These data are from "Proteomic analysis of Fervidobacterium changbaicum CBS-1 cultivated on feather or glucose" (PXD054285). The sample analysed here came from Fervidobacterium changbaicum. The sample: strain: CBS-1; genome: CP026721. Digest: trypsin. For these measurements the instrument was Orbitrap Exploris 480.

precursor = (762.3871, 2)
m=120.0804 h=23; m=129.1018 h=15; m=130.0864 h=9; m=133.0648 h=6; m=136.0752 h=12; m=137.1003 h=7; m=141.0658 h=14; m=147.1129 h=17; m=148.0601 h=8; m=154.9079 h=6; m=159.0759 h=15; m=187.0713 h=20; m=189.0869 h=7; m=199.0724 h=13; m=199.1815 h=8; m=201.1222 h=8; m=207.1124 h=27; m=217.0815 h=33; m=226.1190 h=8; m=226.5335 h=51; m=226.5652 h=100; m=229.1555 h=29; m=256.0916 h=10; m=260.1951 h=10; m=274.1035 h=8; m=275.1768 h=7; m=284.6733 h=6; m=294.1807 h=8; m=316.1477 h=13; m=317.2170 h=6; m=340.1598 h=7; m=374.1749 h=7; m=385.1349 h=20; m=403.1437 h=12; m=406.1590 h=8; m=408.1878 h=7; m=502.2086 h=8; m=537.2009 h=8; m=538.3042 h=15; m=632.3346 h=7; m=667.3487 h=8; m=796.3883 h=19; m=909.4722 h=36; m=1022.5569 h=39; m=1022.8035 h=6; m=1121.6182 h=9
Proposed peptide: GESEVIIEEFMIK
Reliability: 0.99
PTMs: none; Molecular formula: C68H110N14O23S; Mass error: +0.5 ppm; Explained intensity: 45%; Bonds covered: 10 of 12; From protein: Ribonuclease R (rnr, A0AAE5XC99); Species: Fervidobacterium changbaicum; Measured neutral mass: 1522.760 Da; Residues the ladder does not order: G1-E2, F10-M11
Peak assignments:
- 120.0804: imm F
- 129.1018: y1-H2O
- 130.0864: y1-NH3
- 147.1129: y1
- 159.0759: a2
- 187.0713: b2
- 256.0916: b3-H2O
- 260.1951: y2
- 274.1035: b3
- 316.1477: int(SEV)
- 385.1349: b4-H2O
- 403.1437: b4
- 406.1590: int(EEF)
- 502.2086: b5
- 537.2009: int(EEFM)
- 538.3042: y4
- 667.3487: y5
- 796.3883: y6
- 909.4722: y7
- 1022.5569: y8
- 1121.6182: y9